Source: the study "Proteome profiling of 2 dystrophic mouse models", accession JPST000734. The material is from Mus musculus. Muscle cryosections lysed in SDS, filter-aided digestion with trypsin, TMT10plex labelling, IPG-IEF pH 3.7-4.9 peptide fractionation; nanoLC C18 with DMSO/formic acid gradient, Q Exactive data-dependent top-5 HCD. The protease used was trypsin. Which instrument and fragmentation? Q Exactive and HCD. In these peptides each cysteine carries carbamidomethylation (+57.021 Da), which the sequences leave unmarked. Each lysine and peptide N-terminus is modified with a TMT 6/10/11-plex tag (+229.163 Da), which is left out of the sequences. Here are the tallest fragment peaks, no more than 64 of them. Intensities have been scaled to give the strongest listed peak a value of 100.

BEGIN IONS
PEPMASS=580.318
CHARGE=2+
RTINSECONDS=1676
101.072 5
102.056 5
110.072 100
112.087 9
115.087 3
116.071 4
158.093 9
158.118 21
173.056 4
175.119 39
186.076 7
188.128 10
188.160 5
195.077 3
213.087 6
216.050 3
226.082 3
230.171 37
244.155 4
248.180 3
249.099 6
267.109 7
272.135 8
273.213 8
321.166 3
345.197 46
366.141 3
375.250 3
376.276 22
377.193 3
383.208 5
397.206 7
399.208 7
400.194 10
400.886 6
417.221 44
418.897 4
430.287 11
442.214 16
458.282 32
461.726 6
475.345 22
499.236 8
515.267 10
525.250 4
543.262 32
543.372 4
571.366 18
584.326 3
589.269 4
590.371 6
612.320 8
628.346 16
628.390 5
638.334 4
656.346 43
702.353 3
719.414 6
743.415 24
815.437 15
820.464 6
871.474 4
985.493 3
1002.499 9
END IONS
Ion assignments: y1 at 175.119, y3 at 417.221, y5 at 589.269, y6 at 702.353, y7 at 815.437, b1 at 345.197, b2 at 458.282, b3 at 571.366, b4 at 628.390, b5 at 743.415, b6 at 871.474, y1-NH3 at 158.093, y2-NH3 at 272.135, y3-H2O at 399.208, y3-NH3 at 400.194, a2 at 430.287, a3 at 543.372, imm Q at 101.072, imm R-NH3 at 112.087, whole tag at 230.171
First choice: DLIGDQNR (confident, 99%)
Mods: only the fixed ones | Monoisotopic mass: 1158.6196 Da | Share of listed intensity explained: 42% | Bonds covered: 7 of 7 | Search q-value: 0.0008 | Species: Mus musculus | Neutral mass: 1158.621 Da